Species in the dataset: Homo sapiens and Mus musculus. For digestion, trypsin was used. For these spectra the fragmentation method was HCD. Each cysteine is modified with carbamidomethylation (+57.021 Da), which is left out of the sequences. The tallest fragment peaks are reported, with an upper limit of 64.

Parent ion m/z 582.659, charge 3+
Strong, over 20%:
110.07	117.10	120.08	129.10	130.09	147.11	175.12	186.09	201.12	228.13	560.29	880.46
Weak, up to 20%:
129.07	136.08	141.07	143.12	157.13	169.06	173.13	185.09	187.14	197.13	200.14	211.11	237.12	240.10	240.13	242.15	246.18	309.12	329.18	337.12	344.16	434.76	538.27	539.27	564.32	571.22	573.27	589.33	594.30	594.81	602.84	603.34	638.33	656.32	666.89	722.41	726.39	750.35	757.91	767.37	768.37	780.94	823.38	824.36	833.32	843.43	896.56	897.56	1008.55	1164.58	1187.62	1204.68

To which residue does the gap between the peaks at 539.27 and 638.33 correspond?
Gap 99.06: valine (V), residue mass 99.07.

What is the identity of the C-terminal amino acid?
Lysine, written K.

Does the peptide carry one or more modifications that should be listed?
No, there is none to report.

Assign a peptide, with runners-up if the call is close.
* ANVEKPVKLEVFNMK, very strong

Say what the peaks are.
y1 147.11
y4 539.27
y5 638.33
y6 767.37
y7 880.46
y8 1008.55
y10 1204.68
y10 2+ 602.84
y11 2+ 666.89
y13 2+ 780.94
b2 186.09
y1-H2O 129.10
y1-NH3 130.09
y6-NH3 750.35
y12-H2O 2+ 722.41
b2-NH3 169.06
F immonium 120.08
y10 2+ isotope 603.34

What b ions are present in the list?
b2.